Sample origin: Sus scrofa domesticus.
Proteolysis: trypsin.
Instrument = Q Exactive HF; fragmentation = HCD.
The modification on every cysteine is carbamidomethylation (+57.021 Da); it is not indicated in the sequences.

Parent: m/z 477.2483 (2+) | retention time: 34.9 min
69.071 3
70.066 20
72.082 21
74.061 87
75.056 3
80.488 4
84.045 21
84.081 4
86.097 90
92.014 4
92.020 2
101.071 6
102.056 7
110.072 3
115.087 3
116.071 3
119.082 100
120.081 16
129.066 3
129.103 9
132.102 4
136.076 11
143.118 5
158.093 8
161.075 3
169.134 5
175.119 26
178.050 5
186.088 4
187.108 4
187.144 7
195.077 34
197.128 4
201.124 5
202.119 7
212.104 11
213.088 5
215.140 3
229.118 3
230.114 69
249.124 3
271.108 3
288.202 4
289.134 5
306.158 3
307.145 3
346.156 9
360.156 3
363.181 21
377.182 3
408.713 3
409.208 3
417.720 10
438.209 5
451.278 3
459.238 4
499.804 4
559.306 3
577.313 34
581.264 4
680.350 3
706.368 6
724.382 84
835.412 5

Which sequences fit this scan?
  TQFTLGMR: 0.99

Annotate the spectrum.
175.119 = y_1, 306.158 = y_2, 363.181 = y_3, 577.313 = y_5, 724.382 = y_6, 230.114 = b_2, 377.182 = b_3, 158.093 = y_1-NH3, 289.134 = y_2-NH3, 346.156 = y_3-NH3, 459.238 = y_4-NH3, 559.306 = y_5-H2O, 706.368 = y_6-H2O, 835.412 = y_7-NH3, 417.720 = y_7-H2O^2, 212.104 = b_2-H2O, 213.088 = b_2-NH3, 360.156 = b_3-NH3, 74.061 = a_1, 202.119 = a_2, 187.144 = internal TL-CO, 197.128 = internal TL-H2O, 215.140 = internal TL, 249.124 = internal FT, 84.045 = imm. Q-NH3, 86.097 = imm. L/I, 101.071 = imm. Q, 120.081 = imm. F

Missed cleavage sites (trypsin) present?
Missed cleavages: none.